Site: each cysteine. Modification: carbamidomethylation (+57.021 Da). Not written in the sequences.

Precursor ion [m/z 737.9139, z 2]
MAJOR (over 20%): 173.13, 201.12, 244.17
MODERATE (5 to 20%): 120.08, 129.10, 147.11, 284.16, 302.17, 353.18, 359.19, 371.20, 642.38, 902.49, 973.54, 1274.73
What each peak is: 129.10 = y1-H2O, 147.11 = y1, 173.13 = a2, 201.12 = b2, 244.17 = y2, 284.16 = b3-H2O, 302.17 = b3, 359.19 = y3, 371.20 = b4-H2O, 642.38 = y6, 902.49 = y8, 973.54 = y9, 1274.73 = y12
Sequences that fit:
1. SITSLAIM[+15.9949]GLLDPK 0.99
Modifications: oxidation on M8
Theoretical neutral mass: 1473.8113 Da
Share of listed intensity explained: 93%
Residues the ladder does not order: S1-I2, S4-L5, I7-M8, G9-L11

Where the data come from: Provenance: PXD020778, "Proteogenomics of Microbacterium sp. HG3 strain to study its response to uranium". Sample from Microbacterium sp. Recorded for this sample: strain: HG3. Digestion: trypsin. The peptides were measured on Q Exactive HF.